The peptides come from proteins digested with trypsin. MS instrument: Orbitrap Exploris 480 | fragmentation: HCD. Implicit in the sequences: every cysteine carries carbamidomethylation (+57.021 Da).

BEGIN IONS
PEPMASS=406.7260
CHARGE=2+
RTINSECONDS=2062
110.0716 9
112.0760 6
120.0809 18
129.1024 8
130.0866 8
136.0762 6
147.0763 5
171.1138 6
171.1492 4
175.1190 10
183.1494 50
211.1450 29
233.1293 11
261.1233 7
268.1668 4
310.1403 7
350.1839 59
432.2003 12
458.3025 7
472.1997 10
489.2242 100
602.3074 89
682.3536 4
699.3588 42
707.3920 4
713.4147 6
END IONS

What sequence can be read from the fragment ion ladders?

Precursor: m/z 406.7260; charge: 2+; neutral mass: 811.437 Da.

Reading from the C-terminal end, the y series starts at water plus a proton (19.018):
y1 175.1190: +156.1012 = R
y3 432.2003: +257.0813 = possibly C(+57.02) + P, or E + Q
y4 489.2242: +57.0239 = G
y5 602.3074: +113.0832 = L/I
y6 699.3588: +97.0514 = P
Taking the last y ion from MH+ leaves 113.09 = L/I

That gives LPLG[gap 257.0813]R; these steps do not settle the rest. L = Leu or Ile.

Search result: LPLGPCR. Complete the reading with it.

PC(cam) weighs 257.083, for the gap of 257.0813.
Peptide mass: 811.437 Da (calculated).

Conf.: 0.99
Peak identities:
| m/z | ion |
|---|---|
| 489.2242 | y4 |
| 602.3074 | y5 |
| 350.1839 | y6(2+) |
| 183.1494 | a2 |
| 699.3588 | y6 |
| 211.1450 | b2 |
| 432.2003 | y3 |
| 175.1190 | y1 |
| 472.1997 | y4-NH3 |
| 171.1138 | int LG |
| 268.1668 | int PLG |